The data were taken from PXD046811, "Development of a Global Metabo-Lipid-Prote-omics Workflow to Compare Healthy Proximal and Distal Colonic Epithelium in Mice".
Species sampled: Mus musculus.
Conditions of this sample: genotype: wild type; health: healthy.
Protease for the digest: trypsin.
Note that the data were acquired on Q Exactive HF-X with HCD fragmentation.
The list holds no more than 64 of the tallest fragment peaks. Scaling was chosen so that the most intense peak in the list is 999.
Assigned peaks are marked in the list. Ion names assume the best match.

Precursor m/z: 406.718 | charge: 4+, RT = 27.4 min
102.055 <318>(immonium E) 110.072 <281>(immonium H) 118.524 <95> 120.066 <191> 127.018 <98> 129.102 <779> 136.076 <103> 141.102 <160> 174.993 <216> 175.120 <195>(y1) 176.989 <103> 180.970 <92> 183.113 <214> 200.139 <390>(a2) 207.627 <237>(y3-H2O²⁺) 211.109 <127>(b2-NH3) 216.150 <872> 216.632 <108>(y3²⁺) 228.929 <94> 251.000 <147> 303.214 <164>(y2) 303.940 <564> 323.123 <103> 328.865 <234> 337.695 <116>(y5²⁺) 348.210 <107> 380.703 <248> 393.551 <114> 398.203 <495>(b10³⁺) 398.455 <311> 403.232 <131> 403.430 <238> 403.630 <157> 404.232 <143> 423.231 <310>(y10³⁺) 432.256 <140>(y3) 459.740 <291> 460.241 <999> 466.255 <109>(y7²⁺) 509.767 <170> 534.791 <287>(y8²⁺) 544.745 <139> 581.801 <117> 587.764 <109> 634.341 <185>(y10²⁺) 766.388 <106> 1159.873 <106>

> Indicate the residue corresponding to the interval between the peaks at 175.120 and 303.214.
The spacing of 128.094 matches lysine (K), whose residue mass is 128.095.

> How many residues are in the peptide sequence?
13 residues.

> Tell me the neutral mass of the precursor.
Neutral mass = 4 × (m/z − 1.00728) = 1622.843 Da.

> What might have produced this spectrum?
NLEAQHKELEEKR (0.99)

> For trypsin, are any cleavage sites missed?
2 in total, after K7 and K12.

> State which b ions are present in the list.
b10.

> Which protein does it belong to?
Septin-7 (Septin7, O55131), residues 388 to 400.